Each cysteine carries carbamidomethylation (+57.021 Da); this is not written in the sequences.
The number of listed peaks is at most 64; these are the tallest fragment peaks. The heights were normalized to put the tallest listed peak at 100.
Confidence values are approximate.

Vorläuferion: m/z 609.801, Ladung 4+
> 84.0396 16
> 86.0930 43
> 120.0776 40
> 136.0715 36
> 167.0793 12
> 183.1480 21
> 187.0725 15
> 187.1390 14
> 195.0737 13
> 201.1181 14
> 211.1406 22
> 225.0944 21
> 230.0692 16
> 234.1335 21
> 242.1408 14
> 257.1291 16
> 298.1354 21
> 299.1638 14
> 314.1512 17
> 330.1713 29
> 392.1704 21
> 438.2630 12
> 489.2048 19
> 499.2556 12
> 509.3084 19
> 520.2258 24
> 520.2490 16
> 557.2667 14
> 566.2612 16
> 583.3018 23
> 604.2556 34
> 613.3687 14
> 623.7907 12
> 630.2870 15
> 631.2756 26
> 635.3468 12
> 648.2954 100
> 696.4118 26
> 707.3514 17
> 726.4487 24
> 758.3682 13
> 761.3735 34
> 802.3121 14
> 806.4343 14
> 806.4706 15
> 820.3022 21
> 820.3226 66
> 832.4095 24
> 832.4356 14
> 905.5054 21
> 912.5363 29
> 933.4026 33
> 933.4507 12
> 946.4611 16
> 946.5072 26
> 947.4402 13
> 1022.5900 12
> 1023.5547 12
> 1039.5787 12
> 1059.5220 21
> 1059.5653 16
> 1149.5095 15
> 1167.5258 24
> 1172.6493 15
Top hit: HSTYDTDLFSPLLNAIQQGCR - 99%
PTMs: only the fixed ones | Theoretical neutral mass: 2435.1540 Da | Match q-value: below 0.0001 | Protein match: Alanine--tRNA ligase, mitochondrial (AARS2, Q5JTZ9) | Order taken from the database: H1-S2, T3-Y4, D5-D7, F9-S10, P11-L12, G19-R21
Peak labels: 392.1704 y3 | 520.2258 y4 | 648.2954 y5 | 761.3735 y6 | 832.4095 y7 | 946.4611 y8 | 1059.5220 y9 | 635.3468 y11^2 | 225.0944 b2 | 489.2048 b4 | 820.3022 b7 | 933.4026 b8 | 802.3121 b7-H2O | 509.3084 internal PLLNA

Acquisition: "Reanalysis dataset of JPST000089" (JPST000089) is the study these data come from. Taxonomy: Homo sapiens. Recorded for this sample: strain: TIG-120; material: dermal fibroblast cells. Proteins were cut into peptides with trypsin. Instrument = TripleTOF 5600.